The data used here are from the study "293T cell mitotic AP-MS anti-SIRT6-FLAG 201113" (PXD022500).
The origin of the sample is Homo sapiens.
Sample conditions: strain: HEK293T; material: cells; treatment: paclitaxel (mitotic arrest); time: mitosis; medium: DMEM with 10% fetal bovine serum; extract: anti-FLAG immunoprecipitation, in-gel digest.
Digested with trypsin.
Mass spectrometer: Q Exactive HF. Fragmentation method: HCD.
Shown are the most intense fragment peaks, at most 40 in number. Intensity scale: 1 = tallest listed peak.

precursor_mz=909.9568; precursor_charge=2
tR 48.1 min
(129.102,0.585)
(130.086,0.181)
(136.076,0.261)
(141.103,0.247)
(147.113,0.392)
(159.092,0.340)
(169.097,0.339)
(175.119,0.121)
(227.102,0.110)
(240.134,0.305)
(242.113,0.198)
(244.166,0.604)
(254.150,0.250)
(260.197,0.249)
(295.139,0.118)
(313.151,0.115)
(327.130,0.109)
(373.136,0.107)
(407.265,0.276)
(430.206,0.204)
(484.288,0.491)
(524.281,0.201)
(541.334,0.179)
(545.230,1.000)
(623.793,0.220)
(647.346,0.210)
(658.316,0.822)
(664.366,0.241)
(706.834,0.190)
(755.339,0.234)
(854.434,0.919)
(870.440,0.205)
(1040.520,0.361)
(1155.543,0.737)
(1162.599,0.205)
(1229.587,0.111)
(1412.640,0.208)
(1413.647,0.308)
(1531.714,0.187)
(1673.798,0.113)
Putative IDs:
  (cam)-RTDDIPVWDQEFLK (prob. 60%)
  RTD(cam)DIPVWDQEFLK (prob. 10%)
Same sequence; the site is what is uncertain.
Precursor neutral mass: 1817.899 Da
Peak labels for the leading candidate: 129.102 y1-H2O, 130.086 y1-NH3, 147.113 y1, 159.092 imm(W), 260.197 y2, 373.136 internal DQE, 407.265 y3, 430.206 b3, 545.230 b4, 647.346 y5-NH3, 658.316 b5, 664.366 y5, 706.834 b11++, 755.339 internal PVWDQE, 854.434 b7, 1040.520 b8, 1155.543 b9, 1412.640 b11, 1413.647 b11 13C